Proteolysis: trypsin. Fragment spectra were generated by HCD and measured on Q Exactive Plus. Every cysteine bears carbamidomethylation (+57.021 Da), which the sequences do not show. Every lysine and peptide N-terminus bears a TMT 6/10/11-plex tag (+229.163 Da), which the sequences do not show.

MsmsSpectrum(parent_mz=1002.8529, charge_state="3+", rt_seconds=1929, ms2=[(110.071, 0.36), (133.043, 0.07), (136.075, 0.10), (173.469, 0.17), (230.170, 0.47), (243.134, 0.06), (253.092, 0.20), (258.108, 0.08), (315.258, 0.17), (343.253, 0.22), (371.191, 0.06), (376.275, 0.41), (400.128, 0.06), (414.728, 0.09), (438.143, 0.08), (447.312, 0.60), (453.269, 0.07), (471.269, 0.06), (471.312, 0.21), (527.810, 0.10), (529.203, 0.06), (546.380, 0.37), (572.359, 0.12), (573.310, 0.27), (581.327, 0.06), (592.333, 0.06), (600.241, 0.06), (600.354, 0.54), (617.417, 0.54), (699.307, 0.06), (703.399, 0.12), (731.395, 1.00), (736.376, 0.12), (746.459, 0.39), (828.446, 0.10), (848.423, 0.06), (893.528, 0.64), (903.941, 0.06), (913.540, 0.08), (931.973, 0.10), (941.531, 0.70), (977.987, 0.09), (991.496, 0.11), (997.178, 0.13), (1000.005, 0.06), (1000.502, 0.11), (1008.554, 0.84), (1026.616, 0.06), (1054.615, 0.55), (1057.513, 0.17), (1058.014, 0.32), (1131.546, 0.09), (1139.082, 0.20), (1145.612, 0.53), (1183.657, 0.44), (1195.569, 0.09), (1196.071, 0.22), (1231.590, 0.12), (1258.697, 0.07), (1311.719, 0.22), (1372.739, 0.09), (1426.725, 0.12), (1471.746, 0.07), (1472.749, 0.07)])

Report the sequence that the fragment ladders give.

The precursor at m/z 1002.8529 with charge 3+ has a neutral mass of 3005.537 Da.

Beginning at water plus a proton (19.018), read the y ions from the C-terminus:
y1 376.275: +357.257 = K(+229.16)
y2 447.312: +71.037 = A
y3 546.380: +99.068 = V
y4 617.417: +71.037 = A
y5 746.459: +129.042 = E
y6 893.528: +147.069 = F
y7 1008.554: +115.026 = D
y8 1145.612: +137.058 = H
y9 1258.697: +113.085 = L/I
y10 1372.739: +114.042 = N
Intact peptide (MH+) less the final y ion: 1633.81 = an unread stretch

b series (read from the N-terminus; start 1.007, a proton):
b1 343.253: +342.246 = L/I with the terminal +229.16
b2 471.312: +128.059 = Q
b3 600.354: +129.042 = E
b4 731.395: +131.041 = M
b5 828.446: +97.051 = P
b6 941.531: +113.085 = L/I
b7 1054.615: +113.084 = L/I
b8 1183.657: +129.042 = E
b9 1311.719: +128.062 = Q
b10 1471.746: +160.027 = C(+57.02)

Joining the ladders at b 1471.746 and y 1372.739: 163.07 = Y

The matched sequence, IQEMPLLEQCYNLHDFEAVAK, has a theoretical mass of 3005.540 Da. The mass differences alone cannot distinguish L from I.

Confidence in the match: near certain
Explained peaks:
376.28,y1
447.31,y2
546.38,y3
617.42,y4
746.46,y5
893.53,y6
1008.55,y7
1145.61,y8
573.31,y8^2
1258.70,y9
1372.74,y10
848.42,y12^2
343.25,b1
471.31,b2
600.35,b3
731.40,b4
828.45,b5
941.53,b6
1054.62,b7
1183.66,b8
1311.72,b9
1471.75,b10
1000.01,b14^2
1057.51,b15^2
1195.57,b17^2
903.94,y13-NH3^2
315.26,a1
572.36,a3
703.40,a4
913.54,a6
1026.62,a7
997.18,precursor-NH3^3
243.13,LE internal
253.09,HD internal
258.11,QE internal
371.19,LEQ internal
438.14,CYN internal
453.27,PLLE internal
529.20,HDFE internal
581.33,PLLEQ internal
110.07,imm(H)
133.04,imm(C(cam))
136.08,imm(Y)
230.17,cleaved tag
1000.50,b14^2 isotope
1058.01,b15^2 isotope
1196.07,b17^2 isotope
1472.75,b10 isotope